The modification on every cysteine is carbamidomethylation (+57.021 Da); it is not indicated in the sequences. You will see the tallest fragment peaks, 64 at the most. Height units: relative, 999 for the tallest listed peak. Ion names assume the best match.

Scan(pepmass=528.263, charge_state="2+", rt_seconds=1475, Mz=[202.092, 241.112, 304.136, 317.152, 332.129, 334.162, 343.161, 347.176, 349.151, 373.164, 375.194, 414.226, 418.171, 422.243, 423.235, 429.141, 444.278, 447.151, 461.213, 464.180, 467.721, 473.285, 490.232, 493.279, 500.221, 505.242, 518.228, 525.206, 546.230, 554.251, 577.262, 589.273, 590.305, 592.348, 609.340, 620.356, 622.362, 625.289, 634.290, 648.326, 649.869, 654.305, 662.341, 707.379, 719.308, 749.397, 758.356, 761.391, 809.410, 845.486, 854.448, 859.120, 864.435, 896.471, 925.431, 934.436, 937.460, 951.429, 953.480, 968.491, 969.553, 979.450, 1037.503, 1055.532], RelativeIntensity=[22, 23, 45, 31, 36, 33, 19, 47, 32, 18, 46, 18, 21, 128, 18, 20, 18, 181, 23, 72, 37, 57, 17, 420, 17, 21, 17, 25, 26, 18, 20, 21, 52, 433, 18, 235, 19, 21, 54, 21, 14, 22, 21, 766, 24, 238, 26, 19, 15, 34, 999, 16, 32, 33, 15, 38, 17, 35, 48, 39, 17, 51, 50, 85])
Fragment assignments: 422.243: y4 | 493.279: y5 | 592.348: y6 | 707.379: y7 | 854.448: y8 | 968.491: y9 | 349.151: b3 | 464.180: b4 | 634.290: b6 | 332.129: b3-NH3 | 447.151: b4-NH3 | 546.230: b5-NH3 | 343.161: internal DVAG | 347.176: internal AGFA
Candidate: SNFDVAGFAK 0.99
PTMs: none | Chemical formula: C48H70N12O15 | Theoretical neutral mass: 1054.5084 Da | Backbone bonds with an ion: 6 of 9
Another precursor seems to contribute: TGFEFAVQR [z=2] - 473.285: y4 | 620.356: y5 | 749.397: y6 | 896.471: y7

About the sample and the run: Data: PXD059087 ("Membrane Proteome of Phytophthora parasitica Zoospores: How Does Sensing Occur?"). Origin (species): Phytophthora nicotianae. Sample conditions: material: zoospore flagella membrane fraction; time: zoospore stage; medium: V8 liquid medium, then 2% water agar for 7 days, zoospores released in water; extract: membrane-enriched (Mem-PER), SDS-PAGE gel band in-gel tryptic digest. Peptides were produced with trypsin as the protease. Spectra from timsTOF Pro.